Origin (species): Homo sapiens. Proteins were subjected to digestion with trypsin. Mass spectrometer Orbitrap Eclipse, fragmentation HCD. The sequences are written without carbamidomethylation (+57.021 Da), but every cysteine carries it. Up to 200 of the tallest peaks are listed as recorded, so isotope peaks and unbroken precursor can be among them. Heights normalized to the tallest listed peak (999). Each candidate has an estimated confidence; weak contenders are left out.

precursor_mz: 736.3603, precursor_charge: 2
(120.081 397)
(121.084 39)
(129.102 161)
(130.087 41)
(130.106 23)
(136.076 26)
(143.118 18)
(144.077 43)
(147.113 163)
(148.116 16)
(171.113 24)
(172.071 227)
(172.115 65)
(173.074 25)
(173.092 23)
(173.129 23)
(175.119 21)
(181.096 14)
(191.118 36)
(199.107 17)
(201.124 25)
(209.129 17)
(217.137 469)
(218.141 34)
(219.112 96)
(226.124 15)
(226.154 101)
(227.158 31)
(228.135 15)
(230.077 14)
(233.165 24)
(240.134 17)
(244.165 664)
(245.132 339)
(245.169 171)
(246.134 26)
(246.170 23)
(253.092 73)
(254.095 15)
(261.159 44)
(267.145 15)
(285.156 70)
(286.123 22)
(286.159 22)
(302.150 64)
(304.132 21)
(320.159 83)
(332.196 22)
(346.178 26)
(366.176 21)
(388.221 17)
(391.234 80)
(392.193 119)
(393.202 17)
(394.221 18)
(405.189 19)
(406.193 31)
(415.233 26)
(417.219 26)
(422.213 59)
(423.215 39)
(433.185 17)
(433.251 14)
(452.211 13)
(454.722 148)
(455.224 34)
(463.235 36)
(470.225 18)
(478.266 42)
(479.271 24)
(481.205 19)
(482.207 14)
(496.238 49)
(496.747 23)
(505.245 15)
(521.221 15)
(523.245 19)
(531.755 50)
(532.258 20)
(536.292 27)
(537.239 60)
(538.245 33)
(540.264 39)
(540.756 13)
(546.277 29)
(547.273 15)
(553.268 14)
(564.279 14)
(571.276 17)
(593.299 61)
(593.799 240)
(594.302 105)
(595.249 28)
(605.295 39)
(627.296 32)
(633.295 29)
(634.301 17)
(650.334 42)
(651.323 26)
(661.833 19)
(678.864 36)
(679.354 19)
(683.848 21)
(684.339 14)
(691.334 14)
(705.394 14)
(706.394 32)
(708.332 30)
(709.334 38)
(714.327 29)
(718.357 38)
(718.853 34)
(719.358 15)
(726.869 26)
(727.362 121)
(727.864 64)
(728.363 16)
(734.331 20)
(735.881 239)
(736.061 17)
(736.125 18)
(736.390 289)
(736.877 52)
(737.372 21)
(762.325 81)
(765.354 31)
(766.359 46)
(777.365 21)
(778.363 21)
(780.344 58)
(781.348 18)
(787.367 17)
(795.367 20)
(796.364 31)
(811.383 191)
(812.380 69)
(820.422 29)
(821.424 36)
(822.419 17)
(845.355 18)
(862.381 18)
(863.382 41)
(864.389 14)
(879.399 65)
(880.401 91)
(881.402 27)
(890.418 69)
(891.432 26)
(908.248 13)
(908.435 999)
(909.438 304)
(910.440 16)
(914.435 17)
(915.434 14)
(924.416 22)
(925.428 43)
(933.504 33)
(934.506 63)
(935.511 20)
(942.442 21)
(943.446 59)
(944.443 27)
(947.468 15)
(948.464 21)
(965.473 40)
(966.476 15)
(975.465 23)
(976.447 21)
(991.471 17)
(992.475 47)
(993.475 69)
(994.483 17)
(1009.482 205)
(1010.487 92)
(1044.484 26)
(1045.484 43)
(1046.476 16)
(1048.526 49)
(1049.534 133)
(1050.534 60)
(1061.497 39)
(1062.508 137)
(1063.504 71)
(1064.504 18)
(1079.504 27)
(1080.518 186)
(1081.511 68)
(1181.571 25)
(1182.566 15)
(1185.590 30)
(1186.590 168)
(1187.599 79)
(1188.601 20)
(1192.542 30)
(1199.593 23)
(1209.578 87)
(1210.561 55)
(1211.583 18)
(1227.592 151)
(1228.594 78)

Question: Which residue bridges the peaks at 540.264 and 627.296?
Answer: Subtraction gives 87.032, which matches the residue mass of serine (S) (87.032).

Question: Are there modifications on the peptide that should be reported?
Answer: No modifications to list.

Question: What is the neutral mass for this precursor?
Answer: 1470.706 Da = 2 × (m/z − 1.00728).

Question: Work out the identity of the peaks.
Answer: 147.113: y1 | 540.264: y4 | 627.296: y5 | 714.327: y6 | 811.383: y7 | 406.193: y7++ | 908.435: y8 | 454.722: y8++ | 1009.482: y9 | 505.245: y9++ | 1080.518: y10 | 540.756: y10++ | 1227.592: y11 | 245.132: b2 | 392.193: b3 | 463.235: b4 | 564.279: b5 | 129.102: y1-H2O | 130.087: y1-NH3 | 523.245: y4-NH3 | 890.418: y8-H2O | 991.471: y9-H2O | 496.238: y9-H2O++ | 1062.508: y10-H2O | 531.755: y10-H2O++ | 1209.578: y11-H2O | 1210.561: y11-NH3 | 605.295: y11-H2O++ | 661.833: y12-H2O++ | 546.277: b5-H2O | 914.435: b9-H2O | 217.137: a2 | 536.292: a5 | 727.362: p-H2O++ | 171.113: internal TP-CO | 173.092: internal AT | 181.096: internal TP-H2O | 191.118: internal FA-CO | 199.107: internal TP | 219.112: internal FA | 233.165: internal LF-CO | 261.159: internal LF | 302.150: internal FAT-H2O | 320.159: internal FAT | 332.196: internal LFA | 470.225: internal PPSST | 120.081: imm F | 136.076: imm Y | 121.084: imm F M+1 | 130.106: y1-H2O M+1 | 148.116: y1 M+1 | 218.141: a2 M+1 | 246.134: b2 M+1 | 455.224: y8++ M+1 | 532.258: y10-H2O++ M+1 | 727.864: p-H2O++ M+1 | 728.363: p-H2O++ M+2 | 812.380: y7 M+1 | 909.438: y8 M+1 | 910.440: y8 M+2 | 915.434: b9-H2O M+1 | 1010.487: y9 M+1 | 1063.504: y10-H2O M+1 | 1064.504: y10-H2O M+2 | 1228.594: y11 M+1

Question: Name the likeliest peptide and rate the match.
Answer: MLFATPPSSTYEK
Confidence in the match: confident, 99%
Probably mixed in: NGIHDLDNISFPK [z=2] - 172.071: b2 | 244.165: y2 | 285.156: b3 | 391.234: y3 | 422.213: b4 | 478.266: y4 | 537.239: b5 | 705.394: y6 | 765.354: b7 | 820.422: y7 | 879.399: b8 | 933.504: y8 | 992.475: b9 | 1048.526: y9 | 1079.504: b10 | 1185.590: y10